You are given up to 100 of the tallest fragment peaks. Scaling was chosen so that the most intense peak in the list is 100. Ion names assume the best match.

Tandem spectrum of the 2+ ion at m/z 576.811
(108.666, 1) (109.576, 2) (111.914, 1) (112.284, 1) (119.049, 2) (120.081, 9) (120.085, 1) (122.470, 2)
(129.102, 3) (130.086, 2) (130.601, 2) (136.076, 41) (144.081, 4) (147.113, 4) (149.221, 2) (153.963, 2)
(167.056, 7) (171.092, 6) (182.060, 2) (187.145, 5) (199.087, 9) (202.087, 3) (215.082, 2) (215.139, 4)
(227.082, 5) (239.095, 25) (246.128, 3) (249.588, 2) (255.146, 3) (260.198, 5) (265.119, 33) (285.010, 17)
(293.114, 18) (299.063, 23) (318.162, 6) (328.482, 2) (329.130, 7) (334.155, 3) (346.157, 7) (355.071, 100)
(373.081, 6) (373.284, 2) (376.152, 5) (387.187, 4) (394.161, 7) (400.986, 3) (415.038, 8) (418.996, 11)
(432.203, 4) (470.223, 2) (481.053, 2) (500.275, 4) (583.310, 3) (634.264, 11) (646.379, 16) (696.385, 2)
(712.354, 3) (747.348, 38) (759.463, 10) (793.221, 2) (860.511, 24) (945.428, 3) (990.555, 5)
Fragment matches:
147.113 → y1 +K
260.198 → y2 +I
373.284 → y3 +L
646.379 → y6 +GSE
759.463 → y7 +L
860.511 → y8 +T
293.114 → b2 +YE
394.161 → b3 +T
129.102 → y1-H2O
130.086 → y1-NH3
376.152 → b3-H2O
265.119 → a2
387.187 → internal LGSE
136.076 → immonium Y
Peptide matches:
#1 YETLGSELIK [99%]
Mods: none
Elemental formula: C52H85N11O18
Monoisotopic mass: 1151.6074 Da
Explained intensity: 32%
Bond coverage: 6 of 9
From protein: WD repeat-containing protein 65, putative (PBANKA_1035700, A0A509AL87)
Location: 442-451
Taxon: Plasmodium berghei
Observed mass: 1151.607 Da
Residues whose order the peaks leave open: Y1-E2, G5-E7

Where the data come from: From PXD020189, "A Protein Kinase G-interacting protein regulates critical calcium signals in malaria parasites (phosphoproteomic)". Sample source (organism): Plasmodium berghei ANKA. The sample: strain: ANKA. Cleaved with trypsin. Mass spectrometer: Orbitrap Fusion Lumos.